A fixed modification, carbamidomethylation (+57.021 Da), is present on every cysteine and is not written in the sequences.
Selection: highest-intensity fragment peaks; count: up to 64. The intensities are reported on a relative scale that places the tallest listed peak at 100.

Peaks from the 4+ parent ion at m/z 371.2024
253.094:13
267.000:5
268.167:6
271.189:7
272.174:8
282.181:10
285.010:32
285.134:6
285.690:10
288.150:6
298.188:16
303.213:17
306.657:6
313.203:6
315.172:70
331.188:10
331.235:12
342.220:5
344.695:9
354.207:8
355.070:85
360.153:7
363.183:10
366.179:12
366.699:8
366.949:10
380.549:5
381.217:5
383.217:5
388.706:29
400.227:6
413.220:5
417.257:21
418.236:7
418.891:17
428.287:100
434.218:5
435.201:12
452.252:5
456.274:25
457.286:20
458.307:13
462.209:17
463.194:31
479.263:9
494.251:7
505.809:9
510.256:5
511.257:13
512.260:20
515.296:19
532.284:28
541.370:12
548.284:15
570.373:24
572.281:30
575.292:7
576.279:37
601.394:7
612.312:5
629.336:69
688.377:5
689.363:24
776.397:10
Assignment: QVDHIIFPDNKR
Reliability: 0.99
Modified residues: none
Theoretical neutral mass: 1480.7787 Da
Matched intensity: 44%
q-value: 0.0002
From protein: Adenosylhomocysteinase (ahcY, Q1CY84)
Taxon: Myxococcus xanthus
Observed mass: 1480.780 Da
Peptide ends: one end was not made by the enzyme
Order taken from the database: Q1-V2, H4-I6, K11-R12
Identified fragments: 253.094 int(DH), 288.150 b(5)-H2O^2, 303.213 y(2), 306.657 y(5)-NH3^2, 315.172 y(5)^2, 344.695 b(6)-H2O^2, 360.153 int(FPD), 366.179 int(DHI), 366.699 parent-H2O^4, 366.949 parent-NH3^4, 380.549 y(9)^3, 388.706 y(6)^2, 400.227 y(3)-NH3, 417.257 y(3), 418.891 y(10)^3, 462.209 b(4)-H2O, 463.194 b(4)-NH3, 479.263 int(DHII), 532.284 y(4), 575.292 b(5)-H2O, 576.279 b(5)-NH3, 612.312 y(5)-NH3, 629.336 y(5), 688.377 b(6)-H2O, 689.363 b(6)-NH3, 776.397 y(6)

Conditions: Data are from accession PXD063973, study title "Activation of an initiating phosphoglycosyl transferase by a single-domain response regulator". Origin (species): Myxococcus xanthus DK 1622. The sample: strain: DK1622 background; material: cells. Digestion protease: trypsin. Fragmentation: HCD; instrument: Orbitrap Exploris 480.